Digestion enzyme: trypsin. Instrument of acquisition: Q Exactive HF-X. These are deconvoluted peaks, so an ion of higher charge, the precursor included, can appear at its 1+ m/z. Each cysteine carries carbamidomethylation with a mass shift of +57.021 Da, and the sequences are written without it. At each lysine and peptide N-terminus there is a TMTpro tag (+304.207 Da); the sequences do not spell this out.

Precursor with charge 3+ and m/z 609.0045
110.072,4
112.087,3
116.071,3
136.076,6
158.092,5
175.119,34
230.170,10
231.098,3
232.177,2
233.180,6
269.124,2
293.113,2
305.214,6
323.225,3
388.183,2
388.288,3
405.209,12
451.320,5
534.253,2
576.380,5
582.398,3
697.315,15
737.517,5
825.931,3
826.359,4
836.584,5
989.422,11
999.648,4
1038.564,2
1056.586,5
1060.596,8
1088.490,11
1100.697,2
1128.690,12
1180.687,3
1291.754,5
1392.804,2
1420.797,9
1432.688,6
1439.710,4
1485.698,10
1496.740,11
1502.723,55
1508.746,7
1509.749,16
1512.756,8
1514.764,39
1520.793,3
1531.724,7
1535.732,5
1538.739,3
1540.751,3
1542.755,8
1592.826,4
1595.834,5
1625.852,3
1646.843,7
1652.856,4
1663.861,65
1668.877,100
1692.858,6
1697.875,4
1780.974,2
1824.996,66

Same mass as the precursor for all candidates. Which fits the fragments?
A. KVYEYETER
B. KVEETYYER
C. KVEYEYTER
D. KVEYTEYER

A fits best. The matched b and y ions number 13 for A, 6 for B, 10 for C and 8 for D.

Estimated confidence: secure, 99%
Matched peaks:
112.087 imm R-NH3
136.076 imm Y
158.092 y1-NH3
175.119 y1
305.214 whole tag
388.183 y3-NH3
405.209 y3
534.253 y4
697.315 y5
737.517 b1
826.359 y6
836.584 b2
989.422 y7
999.648 b3
1088.490 y8
1100.697 a4
1128.690 b4
1291.754 b5
1392.804 a6
1420.797 b6
1824.996 precursor